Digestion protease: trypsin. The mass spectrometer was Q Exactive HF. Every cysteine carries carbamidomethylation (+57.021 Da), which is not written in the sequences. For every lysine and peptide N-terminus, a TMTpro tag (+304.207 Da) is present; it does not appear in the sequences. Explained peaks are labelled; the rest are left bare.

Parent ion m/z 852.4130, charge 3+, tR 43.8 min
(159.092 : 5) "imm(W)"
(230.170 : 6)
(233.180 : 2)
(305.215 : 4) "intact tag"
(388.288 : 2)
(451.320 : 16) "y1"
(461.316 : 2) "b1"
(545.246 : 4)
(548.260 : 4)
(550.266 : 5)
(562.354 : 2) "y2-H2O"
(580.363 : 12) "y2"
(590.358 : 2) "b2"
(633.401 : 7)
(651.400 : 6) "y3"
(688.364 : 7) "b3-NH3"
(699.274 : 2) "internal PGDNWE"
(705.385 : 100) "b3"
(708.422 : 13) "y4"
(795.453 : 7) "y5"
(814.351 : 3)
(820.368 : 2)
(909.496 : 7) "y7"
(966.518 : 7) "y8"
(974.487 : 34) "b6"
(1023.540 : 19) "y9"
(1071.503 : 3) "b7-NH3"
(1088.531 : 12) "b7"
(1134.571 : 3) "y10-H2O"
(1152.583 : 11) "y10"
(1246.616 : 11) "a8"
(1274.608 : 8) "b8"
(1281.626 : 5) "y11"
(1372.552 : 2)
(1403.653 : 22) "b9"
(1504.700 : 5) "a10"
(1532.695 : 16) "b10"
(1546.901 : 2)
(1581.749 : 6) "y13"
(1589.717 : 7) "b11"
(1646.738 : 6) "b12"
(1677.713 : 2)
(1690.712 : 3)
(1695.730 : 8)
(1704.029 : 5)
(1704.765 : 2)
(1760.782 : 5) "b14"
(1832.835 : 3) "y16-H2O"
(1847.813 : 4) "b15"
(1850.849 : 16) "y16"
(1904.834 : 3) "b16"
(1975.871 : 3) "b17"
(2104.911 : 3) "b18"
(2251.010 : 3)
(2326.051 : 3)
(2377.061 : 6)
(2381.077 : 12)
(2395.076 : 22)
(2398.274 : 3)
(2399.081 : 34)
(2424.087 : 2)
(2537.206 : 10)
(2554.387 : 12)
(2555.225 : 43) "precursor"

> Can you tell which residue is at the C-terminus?
Lysine (K).

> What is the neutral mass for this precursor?
Evaluating 3 × (m/z − 1.00728) gives 2554.217 Da.

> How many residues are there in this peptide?
It contains 19 residues.

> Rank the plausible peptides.
REDPGDNWEEGGGGSGAEK 99%

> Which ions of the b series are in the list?
b1, b2, b3, b6, b7, b8, b9, b10, b11, b12, b14, b15, b16, b17 and b18.

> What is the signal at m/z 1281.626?
Peak at m/z 1281.626, assigned y11: the last 11 residues (EEGGGGSGAEK), charge 1+.

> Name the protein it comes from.
Protein CDV3 homolog (Cdv3, Q5XIM5), residues 141 to 159.

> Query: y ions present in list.
y1, y2, y3, y4, y5, y7, y8, y9, y10, y11, y13 and y16.